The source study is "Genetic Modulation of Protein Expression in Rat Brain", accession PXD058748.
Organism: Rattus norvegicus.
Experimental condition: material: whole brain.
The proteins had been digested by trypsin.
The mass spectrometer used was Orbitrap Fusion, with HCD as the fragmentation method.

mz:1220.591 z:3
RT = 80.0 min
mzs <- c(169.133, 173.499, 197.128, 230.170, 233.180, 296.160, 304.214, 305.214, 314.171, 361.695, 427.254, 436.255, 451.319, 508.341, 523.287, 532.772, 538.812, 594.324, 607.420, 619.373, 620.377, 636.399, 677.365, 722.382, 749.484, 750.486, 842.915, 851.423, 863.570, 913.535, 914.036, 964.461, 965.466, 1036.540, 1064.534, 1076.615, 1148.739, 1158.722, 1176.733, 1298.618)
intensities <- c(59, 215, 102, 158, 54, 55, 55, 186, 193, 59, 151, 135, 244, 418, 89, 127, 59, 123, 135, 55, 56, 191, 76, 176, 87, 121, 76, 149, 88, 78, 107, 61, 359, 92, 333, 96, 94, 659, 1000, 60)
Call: (tmtpro)-MSAQENVPVMNGVAGADSEDYNPWADRK(tmtpro) (90%)
PTMs: a TMTpro tag on the N-terminus and a TMTpro tag on K28 | Calculated monoisotopic mass: 3658.7641 Da | Matched intensity: 38% | Bonds covered: 13 of 27 | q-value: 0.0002 | Protein: BAR/IMD domain-containing adapter protein 2 (Baiap2, Q6GMN2) | Position in protein: 291-318 | Protein's organism: Rattus norvegicus | Order not shown by the fragments: P8-A14, G15-D17, S18-D20, Y21-N22, P23-D26
Explained peaks: y2(2+) (304.21) | whole tag (305.21) | b1 (436.26) | y1 (451.32) | b2 (523.29) | y6(2+) (538.81) | b3 (594.32) | y2 (607.42) | y8(2+) (677.37) | b4 (722.38) | y11(2+) (842.92) | b5 (851.42) | y14(2+) (964.46) | b6 (965.47) | a7 (1036.54) | b7 (1064.53) | y6 (1076.62) | y21(2+) (1298.62)